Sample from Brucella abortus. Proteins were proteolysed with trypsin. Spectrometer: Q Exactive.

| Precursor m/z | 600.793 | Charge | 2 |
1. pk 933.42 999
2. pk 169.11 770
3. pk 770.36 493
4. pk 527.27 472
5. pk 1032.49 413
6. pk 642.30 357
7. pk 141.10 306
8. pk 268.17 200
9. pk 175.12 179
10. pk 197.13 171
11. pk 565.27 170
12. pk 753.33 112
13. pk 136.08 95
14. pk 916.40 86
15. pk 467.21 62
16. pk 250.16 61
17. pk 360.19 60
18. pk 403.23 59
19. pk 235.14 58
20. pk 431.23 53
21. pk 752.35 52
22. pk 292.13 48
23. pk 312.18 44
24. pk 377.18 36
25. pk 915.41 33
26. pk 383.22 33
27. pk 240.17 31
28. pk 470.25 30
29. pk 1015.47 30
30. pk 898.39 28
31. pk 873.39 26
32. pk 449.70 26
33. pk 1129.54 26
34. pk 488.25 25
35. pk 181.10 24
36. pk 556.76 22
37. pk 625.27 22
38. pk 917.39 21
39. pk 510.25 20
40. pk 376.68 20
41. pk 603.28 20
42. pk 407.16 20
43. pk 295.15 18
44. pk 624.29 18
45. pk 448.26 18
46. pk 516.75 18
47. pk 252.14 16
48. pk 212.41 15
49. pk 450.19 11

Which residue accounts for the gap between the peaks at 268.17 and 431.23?
Delta = 163.06; match: tyrosine (Y) (residue mass 163.06).

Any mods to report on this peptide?
Negative.

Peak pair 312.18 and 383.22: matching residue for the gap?
Observed difference: 71.04. Matching residue: alanine (A). Residue mass: 71.04.

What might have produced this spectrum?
{"APVYQDGSAHR": "99%"}

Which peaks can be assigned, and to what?
y1 +R	175.12
y2 +H	312.18
y3 +A	383.22
y4 +S	470.25
y5 +G	527.27
y6 +D	642.30
y7 +Q	770.36
y8 +Y	933.42
y8 2+	467.21
y9 +V	1032.49
y9 2+	516.75
y10 +P	1129.54
y10 2+	565.27
b3 +APV	268.17
b4 +Y	431.23
y2-NH3	295.15
y5-NH3	510.25
y6-H2O	624.29
y6-NH3	625.27
y7-H2O	752.35
y7-NH3	753.33
y7-H2O 2+	376.68
y8-H2O	915.41
y8-NH3	916.40
y10-NH3 2+	556.76
b3-H2O	250.16
a2	141.10
a3	240.17
a4	403.23
int. PV	197.13
int. YQ	292.13
int. PVY	360.19
int. YQD	407.16
int. PVYQ	488.25
int. PVYQD	603.28
immonium Y	136.08

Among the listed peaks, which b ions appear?
b3 and b4.

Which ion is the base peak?
m/z 933.42 corresponds to y8, i.e. the last 8 residues (YQDGSAHR), charge 1+.

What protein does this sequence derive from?
Uncharacterized protein (BruAb1_0415, Q57EX2), residues 70 to 80; number of other genes with the same peptide: 1.

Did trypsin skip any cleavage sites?
Missed cleavages: none.